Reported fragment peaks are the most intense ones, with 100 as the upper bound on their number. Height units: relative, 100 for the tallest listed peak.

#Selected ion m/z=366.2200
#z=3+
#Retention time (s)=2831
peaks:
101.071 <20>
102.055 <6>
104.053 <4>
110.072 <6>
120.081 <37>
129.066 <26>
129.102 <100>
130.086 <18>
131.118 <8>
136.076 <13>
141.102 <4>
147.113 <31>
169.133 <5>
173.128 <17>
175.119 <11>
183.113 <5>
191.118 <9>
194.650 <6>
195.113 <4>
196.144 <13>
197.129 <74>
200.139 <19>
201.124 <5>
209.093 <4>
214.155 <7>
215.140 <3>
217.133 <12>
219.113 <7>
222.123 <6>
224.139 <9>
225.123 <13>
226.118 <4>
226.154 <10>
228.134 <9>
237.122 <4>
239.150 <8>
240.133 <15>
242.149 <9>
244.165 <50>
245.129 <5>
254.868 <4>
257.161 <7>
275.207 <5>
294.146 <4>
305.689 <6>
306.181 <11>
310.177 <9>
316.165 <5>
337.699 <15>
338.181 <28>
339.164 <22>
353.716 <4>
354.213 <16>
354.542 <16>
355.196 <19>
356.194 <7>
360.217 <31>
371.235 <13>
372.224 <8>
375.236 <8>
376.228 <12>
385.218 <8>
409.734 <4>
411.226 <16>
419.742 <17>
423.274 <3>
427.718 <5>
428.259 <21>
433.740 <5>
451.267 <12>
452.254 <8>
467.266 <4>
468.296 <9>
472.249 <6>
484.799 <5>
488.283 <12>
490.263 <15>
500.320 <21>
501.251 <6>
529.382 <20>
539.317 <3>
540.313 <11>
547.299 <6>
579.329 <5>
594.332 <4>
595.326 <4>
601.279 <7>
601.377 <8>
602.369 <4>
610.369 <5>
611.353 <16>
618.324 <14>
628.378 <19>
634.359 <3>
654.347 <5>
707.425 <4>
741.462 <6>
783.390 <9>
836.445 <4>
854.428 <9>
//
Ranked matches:
1. QINLQKQPK - 0.99
Chemical formula: C48H85N15O14
Theoretical neutral mass: 1095.6400 Da
Precursor error: -1.7 ppm
Cleavages seen: 8 of 8
From protein: Serine/threonine-protein kinase PAK 2 (PAK2, Q13177)
Residues: 279-287
Taxon: Homo sapiens
Residues whose order the peaks leave open: none
Peak labels: [(129.102, "y1-H2O"), (244.165, "y2"), (147.113, "y1"), (360.217, "p-H2O 3+"), (338.181, "b3-H2O"), (339.164, "b3-NH3"), (428.259, "y7 2+"), (500.320, "y4"), (101.071, "a1"), (628.378, "y5"), (355.196, "y3-NH3"), (130.086, "y1-NH3"), (419.742, "y7-NH3 2+"), (354.213, "b6-H2O 2+"), (611.353, "y5-NH3"), (225.123, "b2-NH3"), (371.235, "y6 2+"), (451.267, "b4-H2O"), (306.181, "y5-NH3 2+"), (226.154, "y2-H2O"), (242.149, "b2"), (224.139, "b2-H2O"), (452.254, "b4-NH3"), (385.218, "int QKQ"), (372.224, "y3"), (356.194, "b3"), (214.155, "a2"), (741.462, "y6"), (579.329, "b5-H2O"), (484.799, "y8 2+"), (707.425, "b6-H2O"), (467.266, "b8-NH3 2+")]
Likely interfering peptide: PFAEDKTYK (3+, m/z 366.85): b2 245.129, y2 310.177, b3 316.165, y3 411.226, y4 539.317, y5 654.347, y6 783.390, y7 854.428

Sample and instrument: Biological source: Homo sapiens. Fragmentation used: HCD.